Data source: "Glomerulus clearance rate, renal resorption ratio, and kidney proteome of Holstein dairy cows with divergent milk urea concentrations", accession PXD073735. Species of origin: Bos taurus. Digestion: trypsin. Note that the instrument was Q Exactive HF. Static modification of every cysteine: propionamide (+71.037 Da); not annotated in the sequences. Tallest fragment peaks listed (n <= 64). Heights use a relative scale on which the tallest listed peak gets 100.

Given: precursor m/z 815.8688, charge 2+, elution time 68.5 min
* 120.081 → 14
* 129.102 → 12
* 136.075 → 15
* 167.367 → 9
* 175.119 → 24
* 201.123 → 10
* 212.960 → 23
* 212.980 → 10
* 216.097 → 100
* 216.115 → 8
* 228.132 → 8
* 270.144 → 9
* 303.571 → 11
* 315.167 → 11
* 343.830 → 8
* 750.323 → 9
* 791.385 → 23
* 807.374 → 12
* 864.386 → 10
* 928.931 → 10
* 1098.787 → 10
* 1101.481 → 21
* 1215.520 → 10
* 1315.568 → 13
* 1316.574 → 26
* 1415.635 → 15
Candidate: SQVTNYM[Oxidation]GIEWMR (75%); SQVTNYMGIEWM[Oxidation]R (25%)
These differ only in where the modification sits.
Labelled peaks (first sequence): 136.075: imm. Y; 175.119: y1; 201.123: int(VT); 216.097: b2; 228.132: int(QV); 315.167: b3; 791.385: y6; 1101.481: y8; 1215.520: y9; 1316.574: y10; 1415.635: y11